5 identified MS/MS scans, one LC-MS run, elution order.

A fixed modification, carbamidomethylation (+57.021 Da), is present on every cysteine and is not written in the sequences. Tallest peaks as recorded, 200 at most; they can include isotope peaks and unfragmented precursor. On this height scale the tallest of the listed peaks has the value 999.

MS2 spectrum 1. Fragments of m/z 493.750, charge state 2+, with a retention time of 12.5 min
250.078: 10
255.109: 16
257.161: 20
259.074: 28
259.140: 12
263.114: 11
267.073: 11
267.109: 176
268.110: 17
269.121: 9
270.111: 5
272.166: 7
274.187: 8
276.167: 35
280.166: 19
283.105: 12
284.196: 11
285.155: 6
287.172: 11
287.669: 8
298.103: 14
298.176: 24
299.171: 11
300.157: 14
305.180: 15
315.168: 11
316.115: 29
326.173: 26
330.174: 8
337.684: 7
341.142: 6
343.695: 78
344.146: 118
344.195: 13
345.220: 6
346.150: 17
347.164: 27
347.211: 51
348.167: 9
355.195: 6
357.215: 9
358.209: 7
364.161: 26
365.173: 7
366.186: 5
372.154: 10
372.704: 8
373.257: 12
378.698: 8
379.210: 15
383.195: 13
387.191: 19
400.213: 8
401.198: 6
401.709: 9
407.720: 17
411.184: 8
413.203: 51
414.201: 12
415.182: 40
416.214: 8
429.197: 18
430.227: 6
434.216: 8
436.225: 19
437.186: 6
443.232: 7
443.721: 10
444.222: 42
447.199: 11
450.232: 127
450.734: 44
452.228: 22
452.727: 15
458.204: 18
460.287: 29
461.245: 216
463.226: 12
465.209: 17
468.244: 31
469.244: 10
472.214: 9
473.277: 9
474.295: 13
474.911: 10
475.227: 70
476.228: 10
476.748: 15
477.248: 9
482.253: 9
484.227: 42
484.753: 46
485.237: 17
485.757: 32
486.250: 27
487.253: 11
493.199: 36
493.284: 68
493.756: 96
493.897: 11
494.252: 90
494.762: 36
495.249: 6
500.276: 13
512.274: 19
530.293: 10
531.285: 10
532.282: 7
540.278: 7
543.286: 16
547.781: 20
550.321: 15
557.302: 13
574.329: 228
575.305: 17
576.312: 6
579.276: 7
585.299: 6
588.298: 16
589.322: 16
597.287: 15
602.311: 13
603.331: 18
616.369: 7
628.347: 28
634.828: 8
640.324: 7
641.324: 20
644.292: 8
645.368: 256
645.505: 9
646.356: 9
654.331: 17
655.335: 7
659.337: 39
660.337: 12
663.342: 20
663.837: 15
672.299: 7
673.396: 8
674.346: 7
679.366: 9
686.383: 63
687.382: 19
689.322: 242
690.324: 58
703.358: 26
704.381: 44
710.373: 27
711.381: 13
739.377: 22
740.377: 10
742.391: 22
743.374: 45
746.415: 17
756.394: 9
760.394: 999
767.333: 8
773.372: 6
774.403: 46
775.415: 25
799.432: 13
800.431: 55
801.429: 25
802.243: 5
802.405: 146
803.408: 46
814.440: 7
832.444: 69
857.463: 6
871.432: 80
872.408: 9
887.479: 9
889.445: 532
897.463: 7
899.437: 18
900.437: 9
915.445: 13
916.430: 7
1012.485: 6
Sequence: ADGGPESVVR, 90%
PTMs: none; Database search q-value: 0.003; Organism: Myxococcus xanthus; Stretches of unproven order: V9-R10
Peak labels: 274.187: y2+ | 373.257: y3+ | 460.287: y4+ | 589.322: y5+ | 686.383: y6+ | 343.695: y6++ | 800.431: y8+ | 915.445: y9+ | 257.161: y2-NH3+ | 283.105: b4-H2O+ | 485.237: precursor-NH3++ | 344.195: y6++ 13C | 687.382: y6+ 13C | 801.429: y8+ 13C

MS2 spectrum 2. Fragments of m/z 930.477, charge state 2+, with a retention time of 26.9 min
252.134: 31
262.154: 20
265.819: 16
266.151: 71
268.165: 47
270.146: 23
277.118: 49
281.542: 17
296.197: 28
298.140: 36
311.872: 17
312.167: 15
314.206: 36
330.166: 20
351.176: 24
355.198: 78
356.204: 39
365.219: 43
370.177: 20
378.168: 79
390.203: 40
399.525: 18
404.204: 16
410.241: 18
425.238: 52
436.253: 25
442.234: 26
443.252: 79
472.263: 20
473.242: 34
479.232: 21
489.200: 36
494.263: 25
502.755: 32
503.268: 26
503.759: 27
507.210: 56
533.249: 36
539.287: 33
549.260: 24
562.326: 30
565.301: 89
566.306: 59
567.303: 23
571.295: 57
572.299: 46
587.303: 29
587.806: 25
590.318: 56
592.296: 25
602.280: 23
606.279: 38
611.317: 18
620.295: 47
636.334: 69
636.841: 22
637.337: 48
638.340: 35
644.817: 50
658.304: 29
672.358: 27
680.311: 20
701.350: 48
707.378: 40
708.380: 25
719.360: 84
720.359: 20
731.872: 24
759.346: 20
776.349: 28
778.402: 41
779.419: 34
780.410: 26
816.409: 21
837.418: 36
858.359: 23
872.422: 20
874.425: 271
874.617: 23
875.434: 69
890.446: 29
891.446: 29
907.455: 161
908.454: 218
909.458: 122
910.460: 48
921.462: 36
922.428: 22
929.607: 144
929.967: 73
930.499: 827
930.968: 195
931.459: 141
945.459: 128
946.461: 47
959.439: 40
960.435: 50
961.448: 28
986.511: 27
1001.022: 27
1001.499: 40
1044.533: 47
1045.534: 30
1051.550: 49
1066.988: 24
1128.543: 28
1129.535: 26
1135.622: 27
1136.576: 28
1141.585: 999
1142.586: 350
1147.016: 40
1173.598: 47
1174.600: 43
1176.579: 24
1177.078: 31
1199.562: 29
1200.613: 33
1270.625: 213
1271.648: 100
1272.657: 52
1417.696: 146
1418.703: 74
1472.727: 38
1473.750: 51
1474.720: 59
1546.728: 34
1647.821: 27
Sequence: LVTEFEPVAPVEASESR, 99%
PTMs: none; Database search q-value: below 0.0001; Organism: Myxococcus xanthus; Stretches of unproven order: L1-T3, P10-E12, A13-E15, S16-R17
Peak labels: 262.154: y2+ | 549.260: y5+ | 874.425: y8+ | 945.459: y9+ | 473.242: y9++ | 1044.533: y10+ | 1141.585: y11+ | 571.295: y11++ | 1270.625: y12+ | 1417.696: y13+ | 1546.728: y14+ | 314.206: b3+ | 443.252: b4+ | 590.318: b5+ | 719.360: b6+ | 816.409: b7+ | 986.511: b9+ | 296.197: b3-H2O+ | 425.238: b4-H2O+ | 701.350: b6-H2O+ | 562.326: a5+ | 921.462: precursor-H2O++ | 268.165: PVA internal | 277.118: EF internal | 330.166: VTE internal | 365.219: PVAP internal | 378.168: TEF internal | 507.210: TEFE internal | 720.359: b6+ 13C | 875.434: y8+ 13C | 946.461: y9+ 13C | 1045.534: y10+ 13C | 1142.586: y11+ 13C | 1418.703: y13+ 13C

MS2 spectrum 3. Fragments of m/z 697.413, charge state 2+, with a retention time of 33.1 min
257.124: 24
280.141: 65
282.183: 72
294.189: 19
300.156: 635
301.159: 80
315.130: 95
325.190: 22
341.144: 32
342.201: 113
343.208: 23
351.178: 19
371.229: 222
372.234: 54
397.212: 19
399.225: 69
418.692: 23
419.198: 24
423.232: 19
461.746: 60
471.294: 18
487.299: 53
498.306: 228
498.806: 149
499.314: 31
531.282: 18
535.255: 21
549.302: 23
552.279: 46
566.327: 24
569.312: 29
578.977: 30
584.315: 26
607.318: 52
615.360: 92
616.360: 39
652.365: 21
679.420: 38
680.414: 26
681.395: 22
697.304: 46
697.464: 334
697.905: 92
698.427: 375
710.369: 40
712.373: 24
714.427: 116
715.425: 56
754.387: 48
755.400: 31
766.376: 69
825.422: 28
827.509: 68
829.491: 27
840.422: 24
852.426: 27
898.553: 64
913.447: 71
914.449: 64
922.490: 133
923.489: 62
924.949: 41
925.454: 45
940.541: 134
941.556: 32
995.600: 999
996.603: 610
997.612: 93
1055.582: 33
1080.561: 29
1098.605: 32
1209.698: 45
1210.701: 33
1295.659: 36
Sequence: LADVPAIVQAVAAR, 99%
PTMs: none; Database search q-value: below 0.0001; Organism: Myxococcus xanthus; Stretches of unproven order: L1-A2, A10-R14
Peak labels: 487.299: y5+ | 615.360: y6+ | 714.427: y7+ | 827.509: y8+ | 898.553: y9+ | 995.600: y10+ | 498.306: y10++ | 1209.698: y12+ | 300.156: b3+ | 399.225: b4+ | 549.302: b6-H2O+ | 371.229: a4+ | 282.183: PAI internal | 301.159: b3+ 13C | 372.234: a4+ 13C | 498.806: y10++ 13C | 616.360: y6+ 13C | 715.425: y7+ 13C | 996.603: y10+ 13C | 997.612: y10+ 13C2 | 1210.701: y12+ 13C

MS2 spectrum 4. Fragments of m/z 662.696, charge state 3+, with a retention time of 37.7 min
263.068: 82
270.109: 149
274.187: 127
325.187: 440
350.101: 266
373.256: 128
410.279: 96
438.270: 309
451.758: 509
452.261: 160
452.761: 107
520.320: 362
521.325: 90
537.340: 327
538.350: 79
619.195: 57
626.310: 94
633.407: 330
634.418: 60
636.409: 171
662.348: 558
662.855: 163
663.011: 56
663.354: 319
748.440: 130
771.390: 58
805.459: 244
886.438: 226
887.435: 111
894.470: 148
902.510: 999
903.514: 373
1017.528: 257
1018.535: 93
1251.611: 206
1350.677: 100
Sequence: VVPNLLVSM[Oxidation]DPGDLFVVR, 99%
PTMs: oxidation on M9; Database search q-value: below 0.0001; Organism: Myxococcus xanthus; Stretches of unproven order: P3-L6, S8-M9, V17-R18
Peak labels: 274.187: y2+ | 373.256: y3+ | 520.320: y4+ | 633.407: y5+ | 748.440: y6+ | 805.459: y7+ | 902.510: y8+ | 451.758: y8++ | 1017.528: y9+ | 1251.611: y11+ | 626.310: y11++ | 1350.677: y12+ | 894.470: y16++ | 636.409: b6+ | 263.068: M[Oxidation]D internal | 270.109: DPG internal | 325.187: PNL internal | 350.101: SM[Oxidation]D internal | 438.270: PNLL internal | 537.340: PNLLV internal | 452.261: y8++ 13C | 452.761: y8++ 13C2 | 521.325: y4+ 13C | 903.514: y8+ 13C | 1018.535: y9+ 13C

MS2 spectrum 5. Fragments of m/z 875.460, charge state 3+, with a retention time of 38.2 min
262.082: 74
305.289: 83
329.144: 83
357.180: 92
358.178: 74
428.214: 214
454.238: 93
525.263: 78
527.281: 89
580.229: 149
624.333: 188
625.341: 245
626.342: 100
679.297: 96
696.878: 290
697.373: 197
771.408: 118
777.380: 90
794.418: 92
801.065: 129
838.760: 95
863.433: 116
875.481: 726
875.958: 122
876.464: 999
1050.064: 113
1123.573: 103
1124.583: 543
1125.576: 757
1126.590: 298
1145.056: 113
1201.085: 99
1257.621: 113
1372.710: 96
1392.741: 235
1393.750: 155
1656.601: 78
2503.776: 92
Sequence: EAQVVPAVGTTAQGPELLAIVGMGCR, 90%
PTMs: only the fixed ones; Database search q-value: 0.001; Organism: Myxococcus xanthus; Stretches of unproven order: E1-Q3, A7-A12, G14-L18, A19-I20, G22-R26
Peak labels: 580.229: y5+ | 679.297: y6+ | 863.433: y8+ | 1372.710: y13+ | 329.144: b3+ | 428.214: b4+ | 527.281: b5+ | 624.333: b6+ | 1124.583: b12+ | 1125.576: b12+ 13C

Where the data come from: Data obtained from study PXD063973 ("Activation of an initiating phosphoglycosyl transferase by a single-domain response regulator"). The sample material stems from Myxococcus xanthus DK 1622. Sample conditions: strain: DK1622 background; material: cells. The digestion used trypsin. MS2 spectra: HCD, acquired on Orbitrap Exploris 480.